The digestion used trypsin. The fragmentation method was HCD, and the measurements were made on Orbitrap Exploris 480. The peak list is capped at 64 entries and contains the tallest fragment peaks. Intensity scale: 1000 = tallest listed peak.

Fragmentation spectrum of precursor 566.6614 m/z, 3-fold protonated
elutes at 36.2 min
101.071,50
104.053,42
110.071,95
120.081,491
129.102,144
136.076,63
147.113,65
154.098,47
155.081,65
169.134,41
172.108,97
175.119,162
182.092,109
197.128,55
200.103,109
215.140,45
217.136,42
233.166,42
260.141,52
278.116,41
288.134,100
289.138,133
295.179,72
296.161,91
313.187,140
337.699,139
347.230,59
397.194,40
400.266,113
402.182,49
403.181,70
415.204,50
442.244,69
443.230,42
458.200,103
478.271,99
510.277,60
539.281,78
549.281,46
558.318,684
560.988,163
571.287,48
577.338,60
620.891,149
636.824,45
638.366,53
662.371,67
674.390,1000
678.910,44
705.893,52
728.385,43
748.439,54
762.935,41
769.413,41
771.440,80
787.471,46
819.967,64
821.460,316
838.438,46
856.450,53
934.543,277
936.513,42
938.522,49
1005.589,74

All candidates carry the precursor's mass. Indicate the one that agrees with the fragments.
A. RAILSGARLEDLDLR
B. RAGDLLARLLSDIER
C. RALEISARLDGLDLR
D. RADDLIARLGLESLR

D, which is RADDLIARLGLESLR.

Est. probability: 99%
Explained peaks: 175.119 is y1 | 337.699 is y6^2 | 458.200 is b4 | 560.988 is p-17^3 | 571.287 is b5 | 620.891 is y11^2 | 662.371 is b12^2 | 674.390 is y6 | 705.893 is b13^2 | 762.935 is y14-17^2 | 771.440 is y14^2 | 787.471 is y7
Likely also present: QALFPVMSIK (2+), giving 147.113 is y1 | 200.103 is b2 | 313.187 is b3 | 347.230 is y3 | 478.271 is y4 | 577.338 is y5 | 821.460 is y7 | 934.543 is y8 | 1005.589 is y9